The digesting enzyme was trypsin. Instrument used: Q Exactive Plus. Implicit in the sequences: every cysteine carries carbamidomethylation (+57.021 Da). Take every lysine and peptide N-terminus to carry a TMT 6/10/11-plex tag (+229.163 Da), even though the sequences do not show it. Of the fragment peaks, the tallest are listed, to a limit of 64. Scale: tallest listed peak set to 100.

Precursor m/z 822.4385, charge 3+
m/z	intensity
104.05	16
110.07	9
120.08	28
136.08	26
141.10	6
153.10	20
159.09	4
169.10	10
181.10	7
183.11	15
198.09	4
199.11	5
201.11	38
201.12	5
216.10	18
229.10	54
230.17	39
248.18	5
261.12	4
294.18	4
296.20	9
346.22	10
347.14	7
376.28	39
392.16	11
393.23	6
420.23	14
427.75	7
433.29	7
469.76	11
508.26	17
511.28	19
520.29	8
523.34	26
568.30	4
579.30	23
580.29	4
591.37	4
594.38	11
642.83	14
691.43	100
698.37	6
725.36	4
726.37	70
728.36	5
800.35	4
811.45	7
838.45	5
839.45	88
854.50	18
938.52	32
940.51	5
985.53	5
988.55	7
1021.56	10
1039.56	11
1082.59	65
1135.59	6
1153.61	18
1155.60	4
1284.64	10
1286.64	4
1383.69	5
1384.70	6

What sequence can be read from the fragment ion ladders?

Neutral mass 2464.294 Da (precursor m/z 822.4385, 3+).

y ions in order from the C-terminus, measured from water plus a proton (19.018):
y1 376.28: +357.26 = K(+229.16)
y2 523.34: +147.06 = F
y3 594.38: +71.04 = A
y4 691.43: +97.05 = P
y5 854.50: +163.07 = Y
y7 1082.59: +228.09 = a gap consistent with M + P, or N + N
MH+ minus the last y ion: 1382.71 = an unresolved gap

b series, N-terminal end first, starting from the mass of a proton (1.007):
b1 393.23: +392.22 = Y with the terminal +229.16
b2 508.26: +115.03 = D
b3 579.30: +71.04 = A
b4 726.37: +147.07 = F
b5 839.45: +113.08 = L/I
b6 938.52: +99.07 = V
b7 1039.56: +101.04 = T
b8 1153.61: +114.05 = N
b9 1284.64: +131.03 = M

Given the precursor mass, the b ion at 1284.64 and the y ion at 1082.59 break bonds that are 99.08 apart: V

That gives YDAFLVTNMV<gap 228.09>YPAFK; these steps do not settle the rest. L is written for L/I.

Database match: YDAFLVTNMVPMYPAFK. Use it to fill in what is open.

Gap 228.09 -> PM (228.093)
Peptide mass: 2464.294 Da (calculated).

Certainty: 99%
Assigned peaks:
imm(M)	104.05
imm(F)	120.08
imm(Y)	136.08
internal PA-CO	141.10
internal PA	169.10
internal VT-H2O	183.11
internal TN-H2O	198.09
internal PM-CO	201.11
internal VT	201.12
internal TN	216.10
internal PM	229.10
tag ion	230.17
internal YP	261.12
y4++	346.22
internal TNM	347.14
y1	376.28
internal PMY	392.16
b1	393.23
y5++	427.75
b2	508.26
y2	523.34
b3	579.30
y3	594.38
y4	691.43
a4	698.37
b4	726.37
b5	839.45
y5	854.50
b6	938.52
b7-H2O	1021.56
b7	1039.56
y7	1082.59
b8-H2O	1135.59
b8	1153.61
b9	1284.64